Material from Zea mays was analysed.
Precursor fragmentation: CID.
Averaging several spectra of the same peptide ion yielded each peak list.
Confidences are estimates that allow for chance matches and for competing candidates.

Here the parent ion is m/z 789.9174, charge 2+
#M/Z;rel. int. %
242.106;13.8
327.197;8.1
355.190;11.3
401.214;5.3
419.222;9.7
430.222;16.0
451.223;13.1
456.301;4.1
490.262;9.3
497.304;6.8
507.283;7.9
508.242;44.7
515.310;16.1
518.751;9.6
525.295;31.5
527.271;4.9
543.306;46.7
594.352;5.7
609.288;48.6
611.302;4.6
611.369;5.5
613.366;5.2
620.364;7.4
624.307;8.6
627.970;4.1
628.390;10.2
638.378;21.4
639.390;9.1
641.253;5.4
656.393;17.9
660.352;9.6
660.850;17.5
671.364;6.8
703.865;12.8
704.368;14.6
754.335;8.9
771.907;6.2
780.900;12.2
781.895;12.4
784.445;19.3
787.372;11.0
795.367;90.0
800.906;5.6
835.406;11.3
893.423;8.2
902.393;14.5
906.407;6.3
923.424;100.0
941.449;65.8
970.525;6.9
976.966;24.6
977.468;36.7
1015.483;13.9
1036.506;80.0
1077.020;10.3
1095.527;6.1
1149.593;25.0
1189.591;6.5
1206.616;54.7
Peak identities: 451.223 y3 +FER, 508.242 y4 +G, 609.288 y5 +T, 795.367 y6 +W, 923.424 y7 +Q, 1036.506 y8 +L, 518.751 y8(2+), 1149.593 y9 +L, 1206.616 y10 +G, 660.352 y11(2+) +L, 703.865 y12(2+) +S, 430.222 b5, 543.306 b6 +L, 656.393 b7 +L, 784.445 b8 +Q, 970.525 b9 +W, 906.407 y7-17, 1189.591 y10-17, 242.106 b3-18, 355.190 b4-18, 525.295 b6-18, 638.378 b7-18, 515.310 a6, 628.390 a7, 780.900 precursor-18(2+), 639.390 b7-18+i, 704.368 y12(2+)+i
Peptide: ATSLGLLQWTGFER (99%)
PTMs: none
Calculated mass: 1577.8202 Da
Residues the ladder does not order: A1-T2, F12-R14